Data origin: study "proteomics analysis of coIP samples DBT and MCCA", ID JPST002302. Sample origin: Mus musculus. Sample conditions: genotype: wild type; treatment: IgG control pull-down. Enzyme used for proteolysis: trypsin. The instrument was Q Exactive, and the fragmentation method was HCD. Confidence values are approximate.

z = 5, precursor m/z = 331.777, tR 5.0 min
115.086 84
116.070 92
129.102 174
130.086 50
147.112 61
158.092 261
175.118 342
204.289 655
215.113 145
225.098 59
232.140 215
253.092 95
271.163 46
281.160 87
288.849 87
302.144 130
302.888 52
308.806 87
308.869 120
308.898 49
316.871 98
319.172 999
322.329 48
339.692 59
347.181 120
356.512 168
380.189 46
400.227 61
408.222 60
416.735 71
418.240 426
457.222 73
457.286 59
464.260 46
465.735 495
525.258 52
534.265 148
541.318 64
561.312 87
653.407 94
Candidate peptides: {"RRVEHHDHAVVSGR": "confident"}
Mods: none; Calculated mass: 1653.8560 Da; Bonds covered: 10 of 13; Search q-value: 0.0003
Interpreted peaks: y1-NH3+ = 158.09 | y1+ = 175.12 | y2-NH3+ = 215.11 | internal-HD-CO = 225.10 | y2+ = 232.14 | internal-HD = 253.09 | b4++ = 271.16 | y3-NH3+ = 302.14 | y3+ = 319.17 | b5++ = 339.69 | b8+++ = 356.51 | b9+++ = 380.19 | y4-H2O+ = 400.23 | b6++ = 408.22 | y4+ = 418.24 | b7-NH3++ = 457.22 | b7++ = 465.74 | b8-H2O++ = 525.26 | b8++ = 534.27 | b4+ = 541.32